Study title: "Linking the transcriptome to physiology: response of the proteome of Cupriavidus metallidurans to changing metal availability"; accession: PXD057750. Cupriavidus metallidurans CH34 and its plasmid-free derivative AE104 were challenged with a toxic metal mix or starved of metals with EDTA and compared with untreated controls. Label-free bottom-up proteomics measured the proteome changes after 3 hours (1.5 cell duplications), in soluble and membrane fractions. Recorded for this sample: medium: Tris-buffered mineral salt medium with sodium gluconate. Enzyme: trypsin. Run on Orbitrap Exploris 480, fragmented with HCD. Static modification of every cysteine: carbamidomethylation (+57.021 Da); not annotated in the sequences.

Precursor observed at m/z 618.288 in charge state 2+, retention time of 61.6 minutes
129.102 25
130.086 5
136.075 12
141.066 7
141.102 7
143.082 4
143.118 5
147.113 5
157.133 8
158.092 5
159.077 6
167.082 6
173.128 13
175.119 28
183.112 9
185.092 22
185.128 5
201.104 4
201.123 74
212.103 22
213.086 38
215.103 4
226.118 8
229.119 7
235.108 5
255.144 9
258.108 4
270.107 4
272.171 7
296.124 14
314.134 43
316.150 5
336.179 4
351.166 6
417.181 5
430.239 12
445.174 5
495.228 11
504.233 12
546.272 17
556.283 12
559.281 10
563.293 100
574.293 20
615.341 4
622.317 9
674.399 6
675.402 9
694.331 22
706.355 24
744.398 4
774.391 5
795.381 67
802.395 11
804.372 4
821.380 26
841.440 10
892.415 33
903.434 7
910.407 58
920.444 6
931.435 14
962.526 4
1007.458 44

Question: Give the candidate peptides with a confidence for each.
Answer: DLPDTMPQYR (confidence 99%)

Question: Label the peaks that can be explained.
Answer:
mz,ion
563.293,y4
201.123,a2
795.381,y6
910.407,y7
1007.458,y8
314.134,internal PDT
213.086,internal PD
175.119,y1
694.331,y5
185.092,internal PD-CO
546.272,y4-NH3
296.124,internal PDT-H2O
136.075,immonium Y
504.233,y8++
495.228,y8-H2O++
226.118,internal PQ
229.119,b2
158.092,y1-NH3
445.174,internal PDTM